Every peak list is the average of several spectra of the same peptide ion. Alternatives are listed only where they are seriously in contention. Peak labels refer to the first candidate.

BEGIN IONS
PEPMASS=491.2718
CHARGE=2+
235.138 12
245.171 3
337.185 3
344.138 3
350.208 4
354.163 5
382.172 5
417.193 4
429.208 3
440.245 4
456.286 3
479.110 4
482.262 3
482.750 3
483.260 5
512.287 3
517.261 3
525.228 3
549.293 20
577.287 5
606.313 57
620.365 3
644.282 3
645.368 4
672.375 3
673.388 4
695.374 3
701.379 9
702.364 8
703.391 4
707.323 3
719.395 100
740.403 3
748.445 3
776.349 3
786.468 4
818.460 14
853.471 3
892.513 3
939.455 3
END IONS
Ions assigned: y5 at 549.293, y6 +G at 606.313, y7 +I at 719.395, y8 +V at 818.460, y7-H2O at 701.379, b7-H2O at 702.364, a2 at 235.138, precursor-H2O++ at 482.262, precursor-NH3++ at 482.750
Proposed sequence: YVIGTSVSR (almost certain)
PTMs: none
Chemical formula: C43H72N12O14
Calculated monoisotopic mass: 980.5291 Da
Explained intensity: 68%
Stretches of unproven order: T5-R9

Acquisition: In terms of species, the sample is from Zea mays. The data were collected using CID fragmentation.